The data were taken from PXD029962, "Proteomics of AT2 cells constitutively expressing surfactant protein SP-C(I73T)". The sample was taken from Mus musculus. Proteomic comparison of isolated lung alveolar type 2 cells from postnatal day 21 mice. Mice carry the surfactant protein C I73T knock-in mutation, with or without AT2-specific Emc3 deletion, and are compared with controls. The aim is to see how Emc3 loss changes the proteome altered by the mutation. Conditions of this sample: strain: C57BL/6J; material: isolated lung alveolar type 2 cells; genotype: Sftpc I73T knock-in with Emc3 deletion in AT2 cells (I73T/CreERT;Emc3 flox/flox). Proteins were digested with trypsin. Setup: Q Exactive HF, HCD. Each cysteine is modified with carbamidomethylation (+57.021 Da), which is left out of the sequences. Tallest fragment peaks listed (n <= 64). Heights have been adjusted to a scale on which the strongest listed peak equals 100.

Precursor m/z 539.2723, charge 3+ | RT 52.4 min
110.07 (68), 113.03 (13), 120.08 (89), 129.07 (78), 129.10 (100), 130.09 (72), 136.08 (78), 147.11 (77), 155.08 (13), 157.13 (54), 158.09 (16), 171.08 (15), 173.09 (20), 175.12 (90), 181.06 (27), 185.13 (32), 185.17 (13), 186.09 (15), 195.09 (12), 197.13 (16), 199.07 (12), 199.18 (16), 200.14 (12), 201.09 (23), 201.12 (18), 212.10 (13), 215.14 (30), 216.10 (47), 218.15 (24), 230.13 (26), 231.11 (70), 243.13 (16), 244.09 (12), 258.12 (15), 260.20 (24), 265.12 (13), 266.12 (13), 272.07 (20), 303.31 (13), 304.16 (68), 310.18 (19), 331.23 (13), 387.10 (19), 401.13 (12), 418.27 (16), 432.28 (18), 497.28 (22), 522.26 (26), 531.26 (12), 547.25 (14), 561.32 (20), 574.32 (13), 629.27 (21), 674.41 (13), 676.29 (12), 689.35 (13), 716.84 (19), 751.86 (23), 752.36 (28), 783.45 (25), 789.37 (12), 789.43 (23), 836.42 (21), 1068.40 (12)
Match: IAELEDRLENEER
Conf.: 99%
Mods: none; Theoretical neutral mass: 1614.7849 Da; Mass error: +6.3 ppm; Neutral mass: 1614.795 Da; Stretches of unproven order: E3-R7, N10-E11
Peak assignments: {"175.12": "y1", "304.16": "y2", "547.25": "y4", "676.29": "y5", "789.37": "y6", "751.86": "y12++", "185.13": "b2", "158.09": "y1-NH3", "157.13": "a2", "752.36": "y12++ isotope"}